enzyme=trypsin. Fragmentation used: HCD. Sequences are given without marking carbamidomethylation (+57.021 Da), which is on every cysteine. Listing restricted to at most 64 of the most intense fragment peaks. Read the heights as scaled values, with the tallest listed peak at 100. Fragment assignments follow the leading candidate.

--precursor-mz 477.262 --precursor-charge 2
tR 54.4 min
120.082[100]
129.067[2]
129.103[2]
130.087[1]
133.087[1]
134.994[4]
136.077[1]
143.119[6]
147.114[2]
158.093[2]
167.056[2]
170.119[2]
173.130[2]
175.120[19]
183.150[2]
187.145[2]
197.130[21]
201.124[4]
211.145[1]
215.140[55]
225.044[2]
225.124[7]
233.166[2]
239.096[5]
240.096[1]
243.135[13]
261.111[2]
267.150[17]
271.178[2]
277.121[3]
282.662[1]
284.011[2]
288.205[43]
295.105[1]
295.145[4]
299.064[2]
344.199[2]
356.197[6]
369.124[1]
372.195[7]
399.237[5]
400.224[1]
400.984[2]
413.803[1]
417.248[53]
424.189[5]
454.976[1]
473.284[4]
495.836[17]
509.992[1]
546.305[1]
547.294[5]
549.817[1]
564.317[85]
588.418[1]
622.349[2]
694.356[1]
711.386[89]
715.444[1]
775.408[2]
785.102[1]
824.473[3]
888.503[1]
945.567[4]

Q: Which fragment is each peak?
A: 175.120 y1 | 288.205 y2 | 417.248 y3 | 564.317 y4 | 282.662 y4++ | 711.386 y5 | 356.197 y5++ | 824.473 y6 | 243.135 b2 | 158.093 y1-NH3 | 271.178 y2-NH3 | 399.237 y3-H2O | 400.224 y3-NH3 | 546.305 y4-H2O | 547.294 y4-NH3 | 694.356 y5-NH3 | 225.124 b2-H2O | 372.195 b3-H2O | 215.140 a2 | 267.150 internal FF-CO | 277.121 internal FE | 295.145 internal FF | 424.189 internal FFE | 120.082 immonium F

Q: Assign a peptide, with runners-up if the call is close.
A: ELFFELR
Reliability: secure, 99%

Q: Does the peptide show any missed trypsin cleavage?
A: Zero.

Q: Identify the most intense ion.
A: m/z 120.082 is labelled immonium F, which refers to the immonium ion of phenylalanine.